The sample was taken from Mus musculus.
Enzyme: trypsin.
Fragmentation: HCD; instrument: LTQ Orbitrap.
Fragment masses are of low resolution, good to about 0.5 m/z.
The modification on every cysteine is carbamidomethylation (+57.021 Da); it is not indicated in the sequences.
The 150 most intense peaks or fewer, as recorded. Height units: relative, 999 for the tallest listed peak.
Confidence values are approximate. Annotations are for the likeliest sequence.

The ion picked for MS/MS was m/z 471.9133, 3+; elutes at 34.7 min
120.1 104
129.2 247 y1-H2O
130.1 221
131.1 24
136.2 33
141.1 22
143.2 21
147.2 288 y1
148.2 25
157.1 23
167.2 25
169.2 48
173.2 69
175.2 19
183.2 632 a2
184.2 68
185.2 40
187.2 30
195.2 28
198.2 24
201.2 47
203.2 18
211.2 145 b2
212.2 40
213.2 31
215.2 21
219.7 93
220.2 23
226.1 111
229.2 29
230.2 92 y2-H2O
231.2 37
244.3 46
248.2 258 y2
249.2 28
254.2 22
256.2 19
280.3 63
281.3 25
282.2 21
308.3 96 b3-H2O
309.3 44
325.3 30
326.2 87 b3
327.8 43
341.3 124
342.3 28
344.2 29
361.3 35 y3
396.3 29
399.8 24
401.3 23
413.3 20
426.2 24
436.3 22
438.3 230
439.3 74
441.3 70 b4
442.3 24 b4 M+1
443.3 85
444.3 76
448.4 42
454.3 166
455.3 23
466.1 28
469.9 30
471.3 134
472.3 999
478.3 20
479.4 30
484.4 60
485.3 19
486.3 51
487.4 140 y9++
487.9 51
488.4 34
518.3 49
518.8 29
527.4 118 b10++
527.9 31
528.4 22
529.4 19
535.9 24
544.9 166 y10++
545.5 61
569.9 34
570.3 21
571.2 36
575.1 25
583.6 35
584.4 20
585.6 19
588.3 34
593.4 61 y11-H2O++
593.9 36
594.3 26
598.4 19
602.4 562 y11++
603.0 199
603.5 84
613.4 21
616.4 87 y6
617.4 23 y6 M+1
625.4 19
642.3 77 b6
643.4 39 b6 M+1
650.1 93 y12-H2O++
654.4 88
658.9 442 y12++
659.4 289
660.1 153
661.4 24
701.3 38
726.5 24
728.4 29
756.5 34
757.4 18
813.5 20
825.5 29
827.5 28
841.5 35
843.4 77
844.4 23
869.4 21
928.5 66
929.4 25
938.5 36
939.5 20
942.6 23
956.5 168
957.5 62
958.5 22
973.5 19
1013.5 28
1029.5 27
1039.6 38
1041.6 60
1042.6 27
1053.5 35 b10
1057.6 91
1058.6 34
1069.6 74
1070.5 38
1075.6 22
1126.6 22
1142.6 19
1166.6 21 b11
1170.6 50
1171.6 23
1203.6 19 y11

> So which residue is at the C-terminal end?
Lysine (K)

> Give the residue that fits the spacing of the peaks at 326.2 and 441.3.
The interval measures 115.1 and matches aspartate (D), residue mass 115.0.

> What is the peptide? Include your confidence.
- PLDDSNRPASLTK | 0.90

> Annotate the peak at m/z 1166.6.
m/z 1166.6 represents b11, namely the first 11 residues (PLDDSNRPASL), charge 1+.

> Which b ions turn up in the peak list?
b2, b3, b4, b6, b10 and b11.

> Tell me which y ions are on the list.
y1, y2, y3, y6, y9, y10, y11 and y12.

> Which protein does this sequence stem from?
Bcl-2-associated transcription factor 1 (Bclaf1, Q8K019), residues 553 to 565.